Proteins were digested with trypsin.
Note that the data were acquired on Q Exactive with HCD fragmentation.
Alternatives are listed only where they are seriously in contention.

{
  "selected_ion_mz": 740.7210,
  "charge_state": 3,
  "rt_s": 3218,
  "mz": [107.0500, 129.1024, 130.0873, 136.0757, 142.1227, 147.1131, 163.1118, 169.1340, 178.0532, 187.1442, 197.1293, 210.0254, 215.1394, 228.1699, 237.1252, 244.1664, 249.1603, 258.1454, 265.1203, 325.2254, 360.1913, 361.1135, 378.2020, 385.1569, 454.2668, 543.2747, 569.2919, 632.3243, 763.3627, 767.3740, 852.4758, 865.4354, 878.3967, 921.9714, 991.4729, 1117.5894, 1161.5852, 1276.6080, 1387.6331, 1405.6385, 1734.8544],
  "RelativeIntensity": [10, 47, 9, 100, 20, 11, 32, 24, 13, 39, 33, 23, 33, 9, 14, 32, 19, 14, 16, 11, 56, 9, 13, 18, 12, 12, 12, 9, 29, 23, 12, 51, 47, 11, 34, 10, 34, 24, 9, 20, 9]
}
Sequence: ITYLPVKEN(deam)GIIDMNELEK, confident, 99%
Modifications: deamidation on N9 | Formula: C99H162N22O33S | Error: +0.7 ppm | Residues whose order the peaks leave open: I1-T2, P5-V6, G10-I11, N15-E18
Interpreted peaks: 147.1131 y(1); 632.3243 y(5); 763.3627 y(6); 878.3967 y(7); 991.4729 y(8); 1161.5852 y(10); 1276.6080 y(11); 1405.6385 y(12); 767.3740 y(13)^2; 865.4354 y(15)^2; 921.9714 y(16)^2; 215.1394 b(2); 378.2020 b(3); 129.1024 y(1)-H2O; 130.0873 y(1)-NH3; 258.1454 y(2)-H2O; 1387.6331 y(12)-H2O; 197.1293 b(2)-H2O; 360.1913 b(3)-H2O; 187.1442 a(2); 228.1699 int VK; 237.1252 int TY-CO; 265.1203 int TY; 325.2254 int PVK; 454.2668 int PVKE; 569.2919 int PVKEN(deam); 136.0757 Y immonium